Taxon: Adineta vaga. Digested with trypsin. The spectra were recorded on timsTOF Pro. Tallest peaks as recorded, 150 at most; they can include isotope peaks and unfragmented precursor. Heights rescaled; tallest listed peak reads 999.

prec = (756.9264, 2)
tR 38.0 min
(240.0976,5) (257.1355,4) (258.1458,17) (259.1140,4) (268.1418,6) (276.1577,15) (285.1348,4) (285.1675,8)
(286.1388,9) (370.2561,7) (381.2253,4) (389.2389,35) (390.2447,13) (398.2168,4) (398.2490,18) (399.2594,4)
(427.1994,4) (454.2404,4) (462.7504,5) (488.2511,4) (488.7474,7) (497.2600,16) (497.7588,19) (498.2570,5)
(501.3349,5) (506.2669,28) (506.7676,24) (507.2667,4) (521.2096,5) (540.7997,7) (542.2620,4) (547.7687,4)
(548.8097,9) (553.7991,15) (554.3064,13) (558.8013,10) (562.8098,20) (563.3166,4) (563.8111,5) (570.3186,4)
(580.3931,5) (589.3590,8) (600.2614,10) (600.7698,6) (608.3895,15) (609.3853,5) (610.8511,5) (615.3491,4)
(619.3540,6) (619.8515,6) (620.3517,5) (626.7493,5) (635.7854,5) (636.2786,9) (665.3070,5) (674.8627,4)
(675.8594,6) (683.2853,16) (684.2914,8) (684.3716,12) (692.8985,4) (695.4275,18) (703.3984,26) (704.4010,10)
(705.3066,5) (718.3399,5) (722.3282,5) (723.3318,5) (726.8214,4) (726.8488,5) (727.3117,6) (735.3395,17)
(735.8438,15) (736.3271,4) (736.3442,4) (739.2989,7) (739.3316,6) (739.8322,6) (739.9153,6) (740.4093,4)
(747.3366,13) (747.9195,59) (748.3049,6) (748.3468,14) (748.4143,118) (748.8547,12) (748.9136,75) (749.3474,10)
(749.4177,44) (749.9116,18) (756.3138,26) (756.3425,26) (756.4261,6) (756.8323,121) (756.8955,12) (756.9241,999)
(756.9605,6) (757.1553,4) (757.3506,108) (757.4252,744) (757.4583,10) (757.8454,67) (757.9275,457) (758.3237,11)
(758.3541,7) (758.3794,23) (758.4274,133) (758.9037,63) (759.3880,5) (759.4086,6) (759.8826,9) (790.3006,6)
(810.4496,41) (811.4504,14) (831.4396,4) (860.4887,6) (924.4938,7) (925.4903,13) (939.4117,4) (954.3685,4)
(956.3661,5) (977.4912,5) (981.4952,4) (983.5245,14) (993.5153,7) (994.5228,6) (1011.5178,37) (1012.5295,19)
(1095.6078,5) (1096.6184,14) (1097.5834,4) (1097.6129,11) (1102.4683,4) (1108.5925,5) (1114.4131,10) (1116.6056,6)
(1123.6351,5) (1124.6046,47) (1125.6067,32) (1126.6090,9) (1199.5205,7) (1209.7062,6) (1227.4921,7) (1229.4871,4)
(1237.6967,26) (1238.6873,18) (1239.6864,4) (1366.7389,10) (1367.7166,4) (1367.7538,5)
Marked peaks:
258.1458,y_2-H2O
268.1418,b_2-NH3
276.1577,y_2
285.1675,b_2
370.2561,a_3
381.2253,b_3-NH3
389.2389,y_3
390.2447,y_3 iso1
398.2490,b_3
454.2404,b_8-NH3 2+
462.7504,b_8 2+
497.2600,b_9-H2O 2+
497.7588,b_9-NH3 2+
498.2570,b_9-NH3 2+ iso1
506.2669,b_9 2+
506.7676,b_9 2+ iso1
507.2667,b_9 2+ iso2
553.7991,b_10-H2O 2+
562.8098,b_10 2+
563.3166,b_10 2+ iso1
580.3931,a_5
589.3590,y_5
608.3895,b_5
619.3540,b_11 2+
619.8515,b_11 2+ iso1
620.3517,b_11 2+ iso2
674.8627,b_12-H2O 2+
692.8985,y_12 2+
695.4275,b_6
703.3984,y_6
704.4010,y_6 iso1
747.9195,p-H2O 2+
748.4143,p-NH3 2+
748.9136,p-NH3 2+ iso1
749.4177,p-NH3 2+ iso2
756.9241,p 2+
810.4496,b_7
811.4504,b_7 iso1
924.4938,b_8
983.5245,a_9
993.5153,b_9-H2O
994.5228,b_9-H2O iso1
1011.5178,b_9
1012.5295,b_9 iso1
1096.6184,a_10
1097.5834,y_10-H2O
1097.6129,a_10 iso1
1124.6046,b_10
1125.6067,b_10 iso1
1126.6090,b_10 iso2
1209.7062,a_11
1237.6967,b_11
1366.7389,b_12
1367.7538,b_12 iso1
Best match: QRIPLSDNSIIEK
Match probability: 0.99
Close rivals: none in contention
Calculated monoisotopic mass: 1511.8308 Da
Precursor mass error: +4.9 ppm
Intensity explained: 46%
Cleavages seen: 11 of 12
Measured neutral mass: 1511.838 Da
Residues whose order the peaks leave open: P4-L5